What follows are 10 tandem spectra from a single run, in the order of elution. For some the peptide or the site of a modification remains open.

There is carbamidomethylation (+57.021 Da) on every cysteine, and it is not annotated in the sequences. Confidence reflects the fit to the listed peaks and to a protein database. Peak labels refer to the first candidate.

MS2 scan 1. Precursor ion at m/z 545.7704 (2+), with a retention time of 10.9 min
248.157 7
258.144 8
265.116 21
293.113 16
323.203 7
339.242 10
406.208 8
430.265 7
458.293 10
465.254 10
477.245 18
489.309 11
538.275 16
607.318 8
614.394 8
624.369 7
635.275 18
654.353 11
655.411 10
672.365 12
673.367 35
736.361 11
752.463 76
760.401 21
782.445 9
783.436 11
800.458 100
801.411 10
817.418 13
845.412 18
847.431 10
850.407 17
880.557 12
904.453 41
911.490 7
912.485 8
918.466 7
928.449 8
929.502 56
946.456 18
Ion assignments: -
Potential peptides: not identified
Seems to contain ions of: GQGSSPVAMQK (2+), giving 477.245 y4+, 673.367 y6+, 760.401 y7+, 847.431 y8+, 904.453 y9+

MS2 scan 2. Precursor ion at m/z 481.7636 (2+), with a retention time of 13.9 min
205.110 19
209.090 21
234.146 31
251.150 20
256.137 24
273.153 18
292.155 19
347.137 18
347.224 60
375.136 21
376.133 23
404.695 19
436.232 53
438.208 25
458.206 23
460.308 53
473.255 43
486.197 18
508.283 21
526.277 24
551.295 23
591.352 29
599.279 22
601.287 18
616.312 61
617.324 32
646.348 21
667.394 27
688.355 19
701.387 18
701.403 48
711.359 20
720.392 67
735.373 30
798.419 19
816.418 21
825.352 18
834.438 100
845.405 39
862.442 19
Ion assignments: 234.146 y2+ +SK, 347.224 y3+ +L, 460.308 y4+ +L, 591.352 y5+ +M, 720.392 y6+ +E, 834.438 y7+ +N, 616.312 b5+, 816.418 b7+ +LS, 486.197 b4-NH3+, 599.279 b5-NH3+, 798.419 b7-H2O+, 473.255 parent-NH3++
Potential peptides:
* KNEMLLSK: probable, 95%
Mods: none; Chemical formula: C41H75N11O13S; Calculated mass: 961.5267 Da; Stretches of unproven order: none

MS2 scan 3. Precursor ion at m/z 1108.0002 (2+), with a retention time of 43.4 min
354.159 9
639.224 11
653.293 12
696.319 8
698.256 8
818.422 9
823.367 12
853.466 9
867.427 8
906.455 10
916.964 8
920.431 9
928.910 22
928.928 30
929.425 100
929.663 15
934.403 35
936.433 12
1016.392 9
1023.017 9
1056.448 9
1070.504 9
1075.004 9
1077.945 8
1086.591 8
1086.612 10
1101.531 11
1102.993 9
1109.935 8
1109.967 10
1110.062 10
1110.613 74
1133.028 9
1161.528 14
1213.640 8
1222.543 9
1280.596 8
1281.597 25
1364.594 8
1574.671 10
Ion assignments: -
Potential peptides: no reliable match

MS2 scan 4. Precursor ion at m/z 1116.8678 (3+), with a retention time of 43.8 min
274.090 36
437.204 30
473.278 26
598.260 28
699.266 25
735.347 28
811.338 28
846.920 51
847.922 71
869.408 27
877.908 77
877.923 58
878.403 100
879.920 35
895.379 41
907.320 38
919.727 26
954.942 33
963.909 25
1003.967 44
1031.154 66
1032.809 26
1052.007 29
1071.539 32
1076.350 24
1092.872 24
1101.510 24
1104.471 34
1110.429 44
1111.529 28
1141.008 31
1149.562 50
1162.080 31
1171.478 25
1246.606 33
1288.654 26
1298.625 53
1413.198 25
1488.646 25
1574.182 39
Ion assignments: -
Potential peptides: no reliable match

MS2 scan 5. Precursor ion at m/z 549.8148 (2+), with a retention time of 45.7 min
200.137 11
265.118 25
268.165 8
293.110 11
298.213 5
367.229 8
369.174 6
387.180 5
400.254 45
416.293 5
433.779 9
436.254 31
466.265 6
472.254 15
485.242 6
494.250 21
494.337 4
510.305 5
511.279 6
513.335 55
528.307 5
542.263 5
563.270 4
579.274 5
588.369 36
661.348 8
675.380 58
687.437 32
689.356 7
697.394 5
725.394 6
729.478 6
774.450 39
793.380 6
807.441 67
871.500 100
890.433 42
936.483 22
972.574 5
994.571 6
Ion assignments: 400.254 y4+, 528.307 y5+ +Q, 675.380 y6+ +F, 774.450 y7+ +V, 871.500 y8+ +P, 436.254 y8++, 200.137 a2+, 472.254 int(PVFQ)
Potential peptides:
* NLPVFQPGVK: probable, 95%
Mods: none; Chemical formula: C52H83N13O13; Calculated mass: 1097.6233 Da; Stretches of unproven order: N1-L2, P7-K10

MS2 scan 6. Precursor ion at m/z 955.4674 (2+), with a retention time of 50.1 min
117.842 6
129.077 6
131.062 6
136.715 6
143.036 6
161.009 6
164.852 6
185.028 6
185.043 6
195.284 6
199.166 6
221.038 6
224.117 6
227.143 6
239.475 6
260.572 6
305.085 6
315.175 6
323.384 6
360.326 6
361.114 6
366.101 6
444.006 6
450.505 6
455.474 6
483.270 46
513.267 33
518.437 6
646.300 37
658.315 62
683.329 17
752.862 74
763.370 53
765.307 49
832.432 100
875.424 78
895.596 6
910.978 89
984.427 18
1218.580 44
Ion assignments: -
Potential peptides: no peptide assigned

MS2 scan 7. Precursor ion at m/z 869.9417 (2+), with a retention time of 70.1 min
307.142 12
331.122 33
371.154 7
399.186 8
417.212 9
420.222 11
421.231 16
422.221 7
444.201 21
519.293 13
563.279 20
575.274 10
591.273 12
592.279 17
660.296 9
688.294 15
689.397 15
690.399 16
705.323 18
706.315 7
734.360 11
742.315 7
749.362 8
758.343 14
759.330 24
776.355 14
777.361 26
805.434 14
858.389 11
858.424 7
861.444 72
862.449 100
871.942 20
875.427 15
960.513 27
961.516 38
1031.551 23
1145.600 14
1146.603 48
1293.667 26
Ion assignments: -
Potential peptides: unidentified

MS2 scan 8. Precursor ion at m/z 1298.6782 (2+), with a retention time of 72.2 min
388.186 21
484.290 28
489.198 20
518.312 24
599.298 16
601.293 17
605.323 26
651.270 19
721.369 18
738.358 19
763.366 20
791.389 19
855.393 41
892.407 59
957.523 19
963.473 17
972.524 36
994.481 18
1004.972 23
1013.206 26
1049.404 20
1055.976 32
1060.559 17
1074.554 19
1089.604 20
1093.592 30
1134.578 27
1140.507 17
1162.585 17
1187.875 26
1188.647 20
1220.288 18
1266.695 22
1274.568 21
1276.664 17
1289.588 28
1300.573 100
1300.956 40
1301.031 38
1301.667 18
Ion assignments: -
Potential peptides: unidentified

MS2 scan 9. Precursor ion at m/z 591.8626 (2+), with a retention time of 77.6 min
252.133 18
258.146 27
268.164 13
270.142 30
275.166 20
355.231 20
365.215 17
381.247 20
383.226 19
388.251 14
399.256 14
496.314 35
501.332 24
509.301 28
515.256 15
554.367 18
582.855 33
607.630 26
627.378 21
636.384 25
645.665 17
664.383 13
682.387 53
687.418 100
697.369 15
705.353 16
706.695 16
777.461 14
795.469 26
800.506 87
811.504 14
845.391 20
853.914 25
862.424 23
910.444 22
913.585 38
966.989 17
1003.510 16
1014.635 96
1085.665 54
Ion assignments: -
Potential peptides: no peptide assigned

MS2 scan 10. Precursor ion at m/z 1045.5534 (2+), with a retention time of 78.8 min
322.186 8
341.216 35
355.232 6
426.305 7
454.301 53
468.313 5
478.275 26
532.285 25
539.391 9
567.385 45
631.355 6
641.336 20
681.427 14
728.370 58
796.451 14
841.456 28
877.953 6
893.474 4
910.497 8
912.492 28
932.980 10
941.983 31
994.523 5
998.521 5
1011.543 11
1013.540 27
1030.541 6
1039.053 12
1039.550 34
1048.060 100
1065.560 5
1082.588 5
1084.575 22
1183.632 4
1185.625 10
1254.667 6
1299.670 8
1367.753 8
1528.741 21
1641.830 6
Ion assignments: -
Potential peptides: unknown

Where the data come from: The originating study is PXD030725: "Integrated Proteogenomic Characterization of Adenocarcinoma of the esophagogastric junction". The biological source of the sample is Homo sapiens. Tissue ground under liquid nitrogen, lysed, TCA precipitated, trypsin digested; phosphopeptides enriched by IMAC; nanoElute reversed-phase gradient, timsTOF Pro in PASEF mode. Sample conditions: material: esophagogastric junction tissue. Peptides were produced with trypsin as the protease.